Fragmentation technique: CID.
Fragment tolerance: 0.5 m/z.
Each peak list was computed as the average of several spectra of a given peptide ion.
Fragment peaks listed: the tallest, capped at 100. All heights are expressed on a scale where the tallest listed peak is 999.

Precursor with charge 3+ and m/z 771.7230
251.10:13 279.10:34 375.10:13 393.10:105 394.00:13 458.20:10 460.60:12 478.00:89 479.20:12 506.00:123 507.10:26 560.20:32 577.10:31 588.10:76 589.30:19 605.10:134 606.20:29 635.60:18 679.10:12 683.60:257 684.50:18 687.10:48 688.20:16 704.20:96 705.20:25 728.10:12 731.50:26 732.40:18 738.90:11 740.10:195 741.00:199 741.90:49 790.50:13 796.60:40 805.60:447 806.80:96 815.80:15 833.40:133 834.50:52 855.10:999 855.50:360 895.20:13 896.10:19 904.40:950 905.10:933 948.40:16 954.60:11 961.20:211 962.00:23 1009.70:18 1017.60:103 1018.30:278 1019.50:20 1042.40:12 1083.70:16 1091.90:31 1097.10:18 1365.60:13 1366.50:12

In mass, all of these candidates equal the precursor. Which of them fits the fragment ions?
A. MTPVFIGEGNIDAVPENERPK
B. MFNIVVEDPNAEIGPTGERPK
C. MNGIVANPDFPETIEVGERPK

B - MFNIVVEDPNAEIGPTGERPK. Number of matched b and y ions: 2 for A, 20 for B and 2 for C.

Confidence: high, 99%
Matched peaks: 279.10 is b(2), 393.10 is b(3), 394.00 is b(3) isotope, 478.00 is a(4) or y(9)++, 506.00 is b(4), 507.10 is b(4) isotope, 577.10 is a(5), 588.10 is b(5)-NH3, 605.10 is b(5), 606.20 is b(5) isotope, 683.60 is y(13)++, 704.20 is b(6), 705.20 is b(6) isotope, 741.00 is y(14)++, 805.60 is y(15)++, 833.40 is b(7), 834.50 is b(7) isotope, 855.10 is y(16)++, 904.40 is y(17)++, 961.20 is y(18)++, 1018.30 is y(19)++, 1091.90 is y(20)++, 1365.60 is y(13), 1366.50 is y(13) isotope